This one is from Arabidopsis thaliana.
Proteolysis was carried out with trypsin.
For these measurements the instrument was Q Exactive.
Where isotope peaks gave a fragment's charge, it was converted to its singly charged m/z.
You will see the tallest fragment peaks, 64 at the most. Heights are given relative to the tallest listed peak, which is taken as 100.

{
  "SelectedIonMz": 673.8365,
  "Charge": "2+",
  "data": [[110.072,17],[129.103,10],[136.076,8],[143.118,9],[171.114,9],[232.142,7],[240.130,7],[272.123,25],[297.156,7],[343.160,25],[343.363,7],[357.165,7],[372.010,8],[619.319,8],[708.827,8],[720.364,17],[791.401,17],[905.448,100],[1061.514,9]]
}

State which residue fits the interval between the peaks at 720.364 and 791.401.
Observed 71.037, residue mass 71.037, matched to alanine (A).

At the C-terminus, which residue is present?
Arginine (R).

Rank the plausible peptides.
VADGVNATTGNATR
Estimated confidence: 0.99

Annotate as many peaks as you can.
619.319 = y6+, 720.364 = y7+ +T, 791.401 = y8+ +A, 905.448 = y9+ +N, 1061.514 = y11+ +GV, 171.114 = b2+ +VA, 343.160 = b4+ +DG, 143.118 = a2+, 272.123 = int(DGV)

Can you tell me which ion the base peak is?
At m/z 905.448 the ion is y9+, which denotes the last 9 residues (NATTGNATR), charge 1+.

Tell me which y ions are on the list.
y6, y7, y8, y9 and y11.

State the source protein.
Thylakoid lumenal 15 kDa protein 1, chloroplastic (At2g44920, O22160), residues 205 to 218; it is shared, with other genes numbering 1.